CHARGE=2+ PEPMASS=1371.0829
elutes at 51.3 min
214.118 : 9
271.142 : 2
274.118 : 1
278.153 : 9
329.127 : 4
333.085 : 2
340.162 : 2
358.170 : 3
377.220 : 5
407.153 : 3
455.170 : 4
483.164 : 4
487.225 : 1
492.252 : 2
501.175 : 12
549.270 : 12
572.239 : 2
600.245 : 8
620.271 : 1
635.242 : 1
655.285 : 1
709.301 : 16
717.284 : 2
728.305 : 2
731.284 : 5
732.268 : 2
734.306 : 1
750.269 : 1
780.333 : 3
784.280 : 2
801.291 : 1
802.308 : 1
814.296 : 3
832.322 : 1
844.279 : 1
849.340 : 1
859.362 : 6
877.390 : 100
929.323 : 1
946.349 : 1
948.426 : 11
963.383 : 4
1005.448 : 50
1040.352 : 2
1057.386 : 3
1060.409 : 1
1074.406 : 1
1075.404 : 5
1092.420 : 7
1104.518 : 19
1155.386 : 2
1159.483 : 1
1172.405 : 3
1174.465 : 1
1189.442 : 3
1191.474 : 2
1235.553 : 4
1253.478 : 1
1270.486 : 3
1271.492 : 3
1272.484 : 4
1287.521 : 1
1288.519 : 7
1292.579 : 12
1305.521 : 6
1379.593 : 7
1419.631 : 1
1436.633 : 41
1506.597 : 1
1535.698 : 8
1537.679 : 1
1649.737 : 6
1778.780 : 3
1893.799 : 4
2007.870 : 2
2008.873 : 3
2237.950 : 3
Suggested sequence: NVGSFDNNDENVGSGMVGAPAC[Carbamidomethyl]GDVMK
Confidence: 0.99
Formula: C110H173N33O43S3
Mass error: -0.5 ppm
Explained intensity: 85%
Cleavages seen: 23 of 26
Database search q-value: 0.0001
Source protein: Iron-sulfur cluster assembly scaffold protein IscU (iscU, P0ACD6)
Location: 16-42
Fragment annotation:
214.12,b_2
271.14,b_3
278.15,y_2
329.13,internal-PAC[Carbamidomethyl]
333.09,internal-C[Carbamidomethyl]GD
340.16,b_4-H2O
358.17,b_4
377.22,y_3
407.15,internal-GSFD
487.23,b_5-H2O
492.25,y_4
501.18,internal-PAC[Carbamidomethyl]GD
549.27,y_5
600.25,internal-PAC[Carbamidomethyl]GDV
620.27,b_6
709.30,y_6
717.28,b_7-NH3
734.31,b_7
780.33,y_7
877.39,y_8
946.35,b_9-NH3
948.43,y_9
963.38,b_9
1005.45,y_10
1074.41,b_10-H2O
1075.40,b_10-NH3
1092.42,b_10
1104.52,y_11
1189.44,b_11-NH3
1235.55,y_12
1287.52,b_12-H2O
1288.52,b_12-NH3
1292.58,y_13
1305.52,b_12
1379.59,y_14
1436.63,y_15
1506.60,b_15
1535.70,y_16
1649.74,y_17
1778.78,y_18
1893.80,y_19
2007.87,y_20
2008.87,y_20 iso1

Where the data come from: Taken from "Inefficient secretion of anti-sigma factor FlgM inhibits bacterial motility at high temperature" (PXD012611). Species of origin: Escherichia coli. The study compares the proteome and transcriptome of Escherichia coli grown at 37°C and at febrile 42°C to explain why motility drops at high temperature. Proteomes were measured by data-independent acquisition, with a project-specific spectral library built from a pooled peptide sample split into high-pH fractions. The sample: run type: fraction series; material: cells; pool: peptides of all growth temperatures (37°C and 42°C); extract: high pH reversed-phase peptide fraction. Protease: trypsin. Instrument: Q Exactive.